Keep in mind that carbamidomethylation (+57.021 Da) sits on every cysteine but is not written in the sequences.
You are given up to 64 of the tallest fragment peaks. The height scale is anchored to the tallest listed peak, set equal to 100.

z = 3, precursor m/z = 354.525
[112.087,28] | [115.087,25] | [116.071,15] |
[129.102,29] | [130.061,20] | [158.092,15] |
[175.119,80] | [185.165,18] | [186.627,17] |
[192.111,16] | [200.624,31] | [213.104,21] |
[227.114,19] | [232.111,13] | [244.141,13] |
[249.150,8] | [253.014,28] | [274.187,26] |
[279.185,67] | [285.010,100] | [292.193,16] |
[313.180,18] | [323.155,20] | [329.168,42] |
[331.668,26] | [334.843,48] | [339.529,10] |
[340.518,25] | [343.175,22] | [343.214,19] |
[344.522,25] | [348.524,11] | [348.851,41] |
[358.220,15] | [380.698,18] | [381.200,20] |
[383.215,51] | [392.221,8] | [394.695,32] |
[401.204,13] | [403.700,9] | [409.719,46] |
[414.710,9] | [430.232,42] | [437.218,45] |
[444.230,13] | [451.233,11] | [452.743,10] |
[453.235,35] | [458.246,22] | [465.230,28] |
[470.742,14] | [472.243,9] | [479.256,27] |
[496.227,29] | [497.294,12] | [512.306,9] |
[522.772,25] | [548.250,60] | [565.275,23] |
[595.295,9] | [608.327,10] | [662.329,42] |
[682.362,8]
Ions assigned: y1 at 175.12, y2 at 274.19, y3 at 437.22, y4 at 565.28, y5 at 662.33, y5++ at 331.67, y6++ at 409.72, b2 at 244.14, b3++ at 200.62, b4 at 497.29, b4++ at 249.15, b5++ at 313.18, b6++ at 394.70, b7++ at 444.23, y1-NH3 at 158.09, y4-NH3 at 548.25, y5-NH3++ at 323.16, y6-NH3++ at 401.20, y7-NH3++ at 479.26, b2-NH3 at 227.11, b3-NH3 at 383.22, b3-NH3++ at 192.11, b5-NH3 at 608.33, precursor-H2O+++ at 348.52, precursor-NH3+++ at 348.85, immonium R-NH3 at 112.09
Sequences that fit:
  SRRPQM[Dioxidation]VR | highly likely
PTMs: dioxidation on M6
Formula: C41H76N18O13S
Monoisotopic mass: 1060.5560 Da
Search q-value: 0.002
Source protein: Serine-protein kinase ATM (ATM, Q13315)
Protein positions: 2611-2618
Taxon: Homo sapiens

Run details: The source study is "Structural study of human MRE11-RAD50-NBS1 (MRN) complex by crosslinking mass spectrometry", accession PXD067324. Organism of origin: Homo sapiens. Conditions of this sample: material: purified recombinant MRN complex with ATM and DNA; strain: Expi293F (expression host); treatment: BS3 crosslinking with 80 bp dsDNA, ATP and ATM; extract: in-gel trypsin digest. The digesting enzyme was trypsin. Instrument | Orbitrap Exploris 480. Fragment peaks have been charge-reduced to 1+ wherever their charge could be determined.